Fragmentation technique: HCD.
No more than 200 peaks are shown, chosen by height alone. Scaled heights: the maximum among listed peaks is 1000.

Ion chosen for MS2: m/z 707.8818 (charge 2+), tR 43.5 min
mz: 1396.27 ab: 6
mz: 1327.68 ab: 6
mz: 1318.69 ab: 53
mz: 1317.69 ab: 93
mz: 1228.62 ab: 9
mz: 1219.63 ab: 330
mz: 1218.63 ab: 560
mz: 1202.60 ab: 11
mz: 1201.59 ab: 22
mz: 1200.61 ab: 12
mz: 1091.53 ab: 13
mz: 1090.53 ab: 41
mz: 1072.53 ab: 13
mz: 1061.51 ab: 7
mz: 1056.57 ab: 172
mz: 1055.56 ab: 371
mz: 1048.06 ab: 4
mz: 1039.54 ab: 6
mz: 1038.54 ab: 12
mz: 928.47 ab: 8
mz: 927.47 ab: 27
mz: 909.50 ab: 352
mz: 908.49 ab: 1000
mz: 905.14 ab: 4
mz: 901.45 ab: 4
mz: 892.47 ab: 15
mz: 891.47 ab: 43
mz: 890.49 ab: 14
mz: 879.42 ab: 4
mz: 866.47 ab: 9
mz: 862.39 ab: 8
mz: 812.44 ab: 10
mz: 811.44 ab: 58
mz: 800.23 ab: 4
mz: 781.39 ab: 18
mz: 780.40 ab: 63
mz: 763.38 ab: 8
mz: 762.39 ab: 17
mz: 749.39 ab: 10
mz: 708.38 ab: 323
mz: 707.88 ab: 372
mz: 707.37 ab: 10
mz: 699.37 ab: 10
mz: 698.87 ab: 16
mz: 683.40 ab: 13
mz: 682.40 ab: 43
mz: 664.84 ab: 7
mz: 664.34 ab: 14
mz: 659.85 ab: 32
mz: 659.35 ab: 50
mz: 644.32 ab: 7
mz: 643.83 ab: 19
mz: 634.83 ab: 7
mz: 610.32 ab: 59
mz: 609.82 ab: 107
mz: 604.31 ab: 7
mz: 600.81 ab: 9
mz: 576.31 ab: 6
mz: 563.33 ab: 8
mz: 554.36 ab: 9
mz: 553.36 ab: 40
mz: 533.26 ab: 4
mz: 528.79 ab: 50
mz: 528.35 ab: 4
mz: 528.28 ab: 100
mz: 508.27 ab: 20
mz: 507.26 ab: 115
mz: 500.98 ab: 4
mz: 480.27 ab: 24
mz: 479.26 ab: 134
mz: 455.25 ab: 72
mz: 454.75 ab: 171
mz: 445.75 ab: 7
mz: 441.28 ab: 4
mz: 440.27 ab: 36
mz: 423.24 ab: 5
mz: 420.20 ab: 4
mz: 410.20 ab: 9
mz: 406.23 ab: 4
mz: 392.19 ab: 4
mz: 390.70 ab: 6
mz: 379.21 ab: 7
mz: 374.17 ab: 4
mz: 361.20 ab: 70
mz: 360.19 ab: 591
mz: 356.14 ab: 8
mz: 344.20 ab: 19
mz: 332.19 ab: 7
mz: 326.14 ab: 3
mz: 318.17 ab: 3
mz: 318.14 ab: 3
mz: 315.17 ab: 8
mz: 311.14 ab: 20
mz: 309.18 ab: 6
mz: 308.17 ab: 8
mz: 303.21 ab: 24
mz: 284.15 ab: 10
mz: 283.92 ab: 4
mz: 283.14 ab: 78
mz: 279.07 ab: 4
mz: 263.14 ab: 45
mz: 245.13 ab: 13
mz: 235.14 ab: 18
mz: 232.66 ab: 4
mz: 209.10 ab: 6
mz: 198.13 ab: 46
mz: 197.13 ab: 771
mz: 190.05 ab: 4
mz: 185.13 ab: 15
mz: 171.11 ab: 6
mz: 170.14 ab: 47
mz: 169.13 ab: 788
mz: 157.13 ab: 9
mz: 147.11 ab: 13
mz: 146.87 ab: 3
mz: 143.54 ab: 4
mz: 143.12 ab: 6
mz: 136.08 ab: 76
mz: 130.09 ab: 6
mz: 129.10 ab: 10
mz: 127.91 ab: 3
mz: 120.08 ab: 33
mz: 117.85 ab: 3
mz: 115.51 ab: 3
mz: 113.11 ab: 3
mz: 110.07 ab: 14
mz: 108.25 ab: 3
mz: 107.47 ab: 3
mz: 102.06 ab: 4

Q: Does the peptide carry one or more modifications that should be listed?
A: No modifications to list.

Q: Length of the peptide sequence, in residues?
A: 11 residues.

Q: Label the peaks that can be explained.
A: 102.06 -> immonium E, 110.07 -> immonium H, 120.08 -> immonium F, 129.10 -> y1-H2O, 130.09 -> y1-NH3, 136.08 -> immonium Y, 147.11 -> y1, 169.13 -> a2, 170.14 -> a2 isotope, 197.13 -> b2, 198.13 -> b2 isotope, 235.14 -> int VY-CO, 245.13 -> int FP, 263.14 -> int VY, 283.14 -> int YF-CO, 284.15 -> int YF-CO isotope, 303.21 -> y2, 311.14 -> int YF, 332.19 -> a3, 356.14 -> int PEE, 360.19 -> b3, 361.20 -> b3 isotope, 374.17 -> int FPE, 406.23 -> y6++, 410.20 -> int VYF, 440.27 -> y3, 441.28 -> y3 isotope, 445.75 -> y7-H2O++, 454.75 -> y7++, 455.25 -> y7++ isotope, 479.26 -> a4, 480.27 -> a4 isotope, 507.26 -> b4, 508.27 -> b4 isotope, 528.28 -> y8++, 528.79 -> y8++ isotope, 553.36 -> y4, 554.36 -> y4 isotope, 600.81 -> y9-H2O++, 604.31 -> b5, 609.82 -> y9++, 610.32 -> y9++ isotope, 634.83 -> b10++, 659.35 -> y10++, 659.85 -> y10++ isotope, 682.40 -> y5, 683.40 -> y5 isotope, 698.87 -> precursor-H2O++, 699.37 -> precursor-H2O++ isotope, 707.88 -> precursor++, 708.38 -> precursor++ isotope, 762.39 -> int PEELHR, 811.44 -> y6, 812.44 -> y6 isotope, 890.49 -> y7-H2O, 891.47 -> y7-NH3, 892.47 -> y7-NH3 isotope, 908.49 -> y7, 909.50 -> y7 isotope, 1038.54 -> y8-NH3, 1039.54 -> y8-NH3 isotope, 1055.56 -> y8, 1056.57 -> y8 isotope, 1200.61 -> y9-H2O, 1201.59 -> y9-NH3, 1202.60 -> y9-NH3 isotope, 1218.63 -> y9, 1219.63 -> y9 isotope, 1317.69 -> y10, 1318.69 -> y10 isotope

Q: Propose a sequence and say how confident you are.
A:
* PVYFPEELHRK | secure, 99%